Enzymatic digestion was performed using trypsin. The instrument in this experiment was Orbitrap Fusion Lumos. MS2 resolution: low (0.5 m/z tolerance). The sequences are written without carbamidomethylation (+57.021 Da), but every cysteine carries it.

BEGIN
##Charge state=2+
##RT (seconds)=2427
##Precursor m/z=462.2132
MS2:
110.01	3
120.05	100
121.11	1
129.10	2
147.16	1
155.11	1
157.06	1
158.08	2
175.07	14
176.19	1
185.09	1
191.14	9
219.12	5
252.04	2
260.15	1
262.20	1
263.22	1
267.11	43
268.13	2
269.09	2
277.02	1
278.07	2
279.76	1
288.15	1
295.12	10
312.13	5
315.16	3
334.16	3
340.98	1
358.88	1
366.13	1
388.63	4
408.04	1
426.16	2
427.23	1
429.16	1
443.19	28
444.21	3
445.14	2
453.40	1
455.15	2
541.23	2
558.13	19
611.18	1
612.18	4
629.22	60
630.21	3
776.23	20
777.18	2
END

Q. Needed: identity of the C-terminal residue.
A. R (arginine).

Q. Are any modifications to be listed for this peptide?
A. The answer is no.

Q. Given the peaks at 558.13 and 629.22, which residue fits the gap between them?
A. The gap amounts to 71.09; the matching residue is alanine (A) at residue mass 71.04.

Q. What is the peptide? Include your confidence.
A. FFADMHR
Probability: 0.99

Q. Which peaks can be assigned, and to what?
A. imm(H) at 110.01; y1 at 175.07; a2 at 267.11; b2 at 295.12; y2 at 312.13; y5²⁺ at 315.16; y6²⁺ at 388.63; y3-NH3 at 426.16; y3 at 443.19; y3 13C at 444.21; y4 at 558.13; y5 at 629.22; y5 13C at 630.21; y6 at 776.23; y6 13C at 777.18

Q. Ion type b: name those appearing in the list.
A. b2.